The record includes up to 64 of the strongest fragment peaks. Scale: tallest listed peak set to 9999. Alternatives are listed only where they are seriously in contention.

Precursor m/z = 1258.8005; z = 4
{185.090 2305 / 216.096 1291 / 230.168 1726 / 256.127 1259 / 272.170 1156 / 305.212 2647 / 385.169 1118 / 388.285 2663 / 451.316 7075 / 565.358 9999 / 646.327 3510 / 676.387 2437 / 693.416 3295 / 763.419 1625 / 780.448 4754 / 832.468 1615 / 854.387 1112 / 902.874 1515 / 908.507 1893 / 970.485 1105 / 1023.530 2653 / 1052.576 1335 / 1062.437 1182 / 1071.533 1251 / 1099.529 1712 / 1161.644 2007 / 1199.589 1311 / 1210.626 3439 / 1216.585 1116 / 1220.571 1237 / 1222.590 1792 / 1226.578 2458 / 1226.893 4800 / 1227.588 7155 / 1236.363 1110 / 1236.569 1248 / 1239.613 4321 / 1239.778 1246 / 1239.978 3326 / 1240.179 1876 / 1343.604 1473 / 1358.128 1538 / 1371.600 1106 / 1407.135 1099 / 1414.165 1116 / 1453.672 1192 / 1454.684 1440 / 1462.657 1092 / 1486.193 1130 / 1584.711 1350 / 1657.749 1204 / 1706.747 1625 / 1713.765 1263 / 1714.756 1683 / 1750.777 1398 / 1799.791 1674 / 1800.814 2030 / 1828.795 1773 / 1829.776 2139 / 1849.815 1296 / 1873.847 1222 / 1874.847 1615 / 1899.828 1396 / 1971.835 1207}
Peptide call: (ac)-AAAETQSLREQPEMEDANS(ph)EK(tmtpro)S(ph)INEENGEVSEDQSQNK(tmtpro)
Confidence in the match: probable
PTMs: acetylation on the N-terminus, phosphorylation on S19, a TMTpro tag on K21, phosphorylation on S22 and a TMTpro tag on K38
Precursor error: -7.3 ppm
Cleavages seen: 19 of 37
Residues whose order the peaks leave open: A1-A2, T5-R9, P12-E13, N18-K21, S22-V30, S31-E32
Interpreted peaks: 185.090 = b2, 216.096 = QS internal, 256.127 = b3, 305.212 = cleaved tag, 385.169 = b4, 451.316 = y1, 565.358 = y2, 676.387 = y3-NH3, 693.416 = y3, 763.419 = y4-NH3, 780.448 = y4, 908.507 = y5, 970.485 = b9, 1023.530 = y6, 1071.533 = a10, 1099.529 = b10, 1199.589 = a11, 1222.590 = y8-NH3, 1227.588 = b11, 1239.613 = y8, 1371.600 = b21^2, 1453.672 = b13, 1454.684 = b13 isotope, 1462.657 = b23-H3PO4^2, 1584.711 = b14, 1713.765 = b15, 1714.756 = b15 isotope, 1750.777 = y13-NH3, 1828.795 = b16, 1899.828 = b17

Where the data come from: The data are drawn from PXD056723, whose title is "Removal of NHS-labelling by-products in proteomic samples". Species listed for the study: Homo sapiens and Bos taurus. The study develops a post-labelling treatment to reverse over-labelling of serine, threonine and tyrosine residues by NHS-ester isobaric (TMT) reagents, aiming to improve identification and quantitation. A BSA/casein digest was treated with methanol, ammonium hydroxide, hydroxylamine or methylamine, and TMTpro-labelled Expi293 human cell peptides were quenched with Tris, hydroxylamine or methylamine, then pooled and phospho-enriched to test compatibility with phosphopeptides. Conditions of this sample: strain: Expi293; material: cell line tryptic peptides; treatment: pooled quench conditions; extract: phosphopeptide enriched (Zr IMAC); pooled channels: Tris, hydroxylamine, methylamine quench. Proteins were subjected to digestion with trypsin. The instrument was Orbitrap Ascend, and the fragmentation method was HCD.